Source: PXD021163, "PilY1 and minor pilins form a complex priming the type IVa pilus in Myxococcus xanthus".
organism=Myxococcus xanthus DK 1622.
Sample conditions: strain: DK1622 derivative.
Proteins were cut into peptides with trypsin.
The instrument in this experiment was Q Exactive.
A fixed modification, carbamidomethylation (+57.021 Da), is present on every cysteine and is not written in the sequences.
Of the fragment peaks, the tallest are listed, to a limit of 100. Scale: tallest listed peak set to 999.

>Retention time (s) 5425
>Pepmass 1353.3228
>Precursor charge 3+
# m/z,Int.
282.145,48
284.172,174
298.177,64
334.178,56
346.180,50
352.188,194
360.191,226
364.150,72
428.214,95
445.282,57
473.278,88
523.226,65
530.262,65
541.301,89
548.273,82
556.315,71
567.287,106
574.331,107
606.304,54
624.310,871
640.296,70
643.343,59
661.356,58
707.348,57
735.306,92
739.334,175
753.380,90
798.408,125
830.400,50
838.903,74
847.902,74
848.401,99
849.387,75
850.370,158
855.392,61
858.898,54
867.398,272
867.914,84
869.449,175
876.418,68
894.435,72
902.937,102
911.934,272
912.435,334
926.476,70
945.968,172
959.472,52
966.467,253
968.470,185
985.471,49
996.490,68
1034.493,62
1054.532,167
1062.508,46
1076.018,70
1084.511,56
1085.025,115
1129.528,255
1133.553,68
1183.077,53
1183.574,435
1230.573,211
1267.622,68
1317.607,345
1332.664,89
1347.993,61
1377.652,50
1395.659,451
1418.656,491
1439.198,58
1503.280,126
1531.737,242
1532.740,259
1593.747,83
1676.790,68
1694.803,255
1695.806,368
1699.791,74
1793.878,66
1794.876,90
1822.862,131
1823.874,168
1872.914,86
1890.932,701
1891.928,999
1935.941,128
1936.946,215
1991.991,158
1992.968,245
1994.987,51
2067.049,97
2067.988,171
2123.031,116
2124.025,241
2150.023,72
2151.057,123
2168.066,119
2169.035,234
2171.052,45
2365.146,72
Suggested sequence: FDTLAIHAGQEPDPTTGAIMTPVYLTSTYVQDGPGEHK
Est. probability: 99%
Close rivals: none close
Chemical formula: C180H273N45O60S; Calculated mass: 4056.9415 Da; Mass error: +1.2 ppm; Observed mass: 4056.947 Da
Assigned peaks: y(17) iso1 at 1891.928 | y(6) at 624.310 | y(17) at 1890.932 | y(13) at 1418.656 | b(13) at 1395.659 | b(11) at 1183.574 | b(16) iso1 at 1695.806 | y(12) at 1317.607 | b(18)²⁺ iso1 at 912.435 | y(8) at 867.398 | b(18)²⁺ at 911.934 | y(14) iso1 at 1532.740 | y(10) at 1129.528 | b(16) at 1694.803 | y(9) at 966.467 | y(14) at 1531.737 | y(19) iso1 at 2124.025 | internal-PVY at 360.191 | b(19) iso1 at 1936.946 | y(11) at 1230.573 | b(19)²⁺ at 968.470 | y(7) at 739.334 | b(8) at 869.449 | y(2) at 284.172 | y(17)²⁺ at 945.968 | b(18) iso1 at 1823.874 | b(10) at 1054.532 | y(18) at 1991.991 | y(8)-NH3 at 850.370 | b(18) at 1822.862 | b(19) at 1935.941 | b(7) at 798.408 | b(21) at 2168.066 | y(19) at 2123.031 | y(5) at 567.287 | b(18)-H2O²⁺ at 902.937 | b(16)²⁺ iso1 at 848.401 | internal-PTTGA at 428.214 | b(34)²⁺ at 1794.876 | internal-PTTGAI at 541.301 | internal-PVYL at 473.278 | y(17)-H2O at 1872.914 | b(17)-NH3²⁺ at 867.914 | b(15) at 1593.747 | b(5) at 548.273 | y(8)-H2O at 849.387 | b(16)-H2O²⁺ at 838.903 | b(16)²⁺ at 847.902 | b(21)-H2O at 2150.023 | b(3) at 364.150 | b(21)-NH3²⁺ at 1076.018 | b(9) at 926.476 | b(17)²⁺ at 876.418 | y(18)²⁺ at 996.490 | b(16)-H2O at 1676.790 | y(16) at 1793.878 | b(5)-H2O at 530.262 | internal-TPV at 298.177 | b(6)-H2O at 643.343 | b(6) at 661.356 | b(21)²⁺ at 1084.511 | y(6)-H2O at 606.304 | b(19)-H2O²⁺ at 959.472 | b(13)-H2O at 1377.652 | internal-IMT at 346.180